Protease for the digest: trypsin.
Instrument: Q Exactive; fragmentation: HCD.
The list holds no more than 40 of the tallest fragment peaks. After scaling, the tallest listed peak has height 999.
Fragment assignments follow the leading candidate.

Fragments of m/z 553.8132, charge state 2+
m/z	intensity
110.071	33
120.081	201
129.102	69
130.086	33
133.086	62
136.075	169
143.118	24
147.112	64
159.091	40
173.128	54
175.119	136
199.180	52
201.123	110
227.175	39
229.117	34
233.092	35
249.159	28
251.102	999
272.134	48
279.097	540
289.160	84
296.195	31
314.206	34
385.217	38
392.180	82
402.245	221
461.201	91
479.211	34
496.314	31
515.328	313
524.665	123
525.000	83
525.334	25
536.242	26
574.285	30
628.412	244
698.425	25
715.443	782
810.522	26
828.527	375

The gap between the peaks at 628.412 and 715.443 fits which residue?
A residue mass of 87.032, that of serine (S), matches the observed gap of 87.031.

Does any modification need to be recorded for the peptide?
No modifications to list.

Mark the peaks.
  251.102 a2
  715.443 y6
  279.097 b2
  828.527 y7
  515.328 y4
  628.412 y5
  402.245 y3
  136.075 immonium Y
  175.119 y1
  201.123 int LS
  461.201 b4-H2O
  289.160 y2
  392.180 b3
  173.128 int LS-CO
  199.180 int LI-CO
  272.134 y2-NH3
  227.175 int LI
  385.217 y3-NH3
  479.211 b4
  314.206 int LSL
  296.195 int LSL-H2O
  574.285 b5-H2O
  810.522 y7-H2O

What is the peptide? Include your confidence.
- DYLSLILNR (99%)

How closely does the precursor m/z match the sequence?
Error in ppm: -1.2 (calculated m/z 553.8139).

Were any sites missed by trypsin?
No, none.

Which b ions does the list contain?
b2, b3 and b4.

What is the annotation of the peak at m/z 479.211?
Peak m/z 479.211 -> b4: the first 4 residues (DYLS), charge 1+.